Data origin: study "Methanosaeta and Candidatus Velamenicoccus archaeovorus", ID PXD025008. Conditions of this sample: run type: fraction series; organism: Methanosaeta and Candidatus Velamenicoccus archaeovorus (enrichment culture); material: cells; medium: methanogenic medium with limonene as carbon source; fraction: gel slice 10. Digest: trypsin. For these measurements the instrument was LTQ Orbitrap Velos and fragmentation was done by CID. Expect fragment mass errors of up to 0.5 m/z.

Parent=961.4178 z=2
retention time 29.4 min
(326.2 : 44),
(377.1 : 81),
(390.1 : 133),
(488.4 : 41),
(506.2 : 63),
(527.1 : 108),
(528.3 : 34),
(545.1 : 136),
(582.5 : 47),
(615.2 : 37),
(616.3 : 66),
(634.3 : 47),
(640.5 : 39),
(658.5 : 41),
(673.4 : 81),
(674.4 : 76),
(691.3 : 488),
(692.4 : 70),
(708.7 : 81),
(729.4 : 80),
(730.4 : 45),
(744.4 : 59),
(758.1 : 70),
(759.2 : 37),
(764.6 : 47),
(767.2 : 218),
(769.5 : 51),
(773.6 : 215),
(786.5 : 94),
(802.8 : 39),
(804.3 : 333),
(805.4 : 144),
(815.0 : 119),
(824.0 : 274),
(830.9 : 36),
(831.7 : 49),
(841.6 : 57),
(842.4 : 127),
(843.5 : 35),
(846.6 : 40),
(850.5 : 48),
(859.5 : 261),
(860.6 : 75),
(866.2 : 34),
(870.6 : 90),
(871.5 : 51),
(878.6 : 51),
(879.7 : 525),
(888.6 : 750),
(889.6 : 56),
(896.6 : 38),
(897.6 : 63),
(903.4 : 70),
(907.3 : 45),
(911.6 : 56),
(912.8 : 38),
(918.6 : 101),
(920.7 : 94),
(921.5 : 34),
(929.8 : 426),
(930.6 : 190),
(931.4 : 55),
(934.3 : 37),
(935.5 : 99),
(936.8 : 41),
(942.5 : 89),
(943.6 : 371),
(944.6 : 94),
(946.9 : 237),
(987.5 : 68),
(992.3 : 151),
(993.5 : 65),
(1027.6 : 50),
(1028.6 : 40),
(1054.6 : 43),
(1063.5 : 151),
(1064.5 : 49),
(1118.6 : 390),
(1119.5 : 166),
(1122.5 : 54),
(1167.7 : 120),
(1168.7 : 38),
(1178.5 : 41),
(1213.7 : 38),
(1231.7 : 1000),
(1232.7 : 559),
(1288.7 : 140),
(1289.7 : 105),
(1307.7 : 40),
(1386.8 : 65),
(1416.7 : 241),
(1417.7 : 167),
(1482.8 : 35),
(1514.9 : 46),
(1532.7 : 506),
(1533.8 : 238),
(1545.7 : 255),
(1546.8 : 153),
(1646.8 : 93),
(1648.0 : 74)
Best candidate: M(+15.99)GGGAPKEDAGMIGQETEQ
Assignment confidence: confident, 99%
Molecular formula: C76H124N22O32S2 | Calculated monoisotopic mass: 1920.8193 Da | Intensity explained: 57% | Observed mass: 1920.821 Da | Order not fixed by the main ion series: M1-G3, G4-A5, P6-K7, E18-Q19
Labelled peaks:
ion	m/z
y(3)	377.1
y(4)	506.2
y(5)	634.3
y(6)	691.3
y(7)	804.3
y(8)	935.5
y(9)	992.3
y(10)	1063.5
y(11)	1178.5
y(12)	1307.7
y(14)	1532.7
y(14)(2+)	767.2
y(16)(2+)	830.9
b(5)	390.1
b(7)	615.2
b(8)	744.4
b(9)	859.5
b(11)	987.5
b(12)	1118.6
b(13)	1231.7
b(14)	1288.7
b(15)	1416.7
b(16)	1545.7
b(16)(2+)	773.6
b(17)	1646.8
b(17)(2+)	824.0
y(6)-18	673.4
y(7)-18	786.5
b(9)-17	842.4
b(13)-18	1213.7
y(6) M+1	692.4
y(7) M+1	805.4
b(9)-17 M+1	843.5
b(9) M+1	860.6
y(10) M+1	1064.5
b(12) M+1	1119.5
b(13) M+1	1232.7
b(14) M+1	1289.7
b(15) M+1	1417.7
y(14) M+1	1533.8
b(16) M+1	1546.8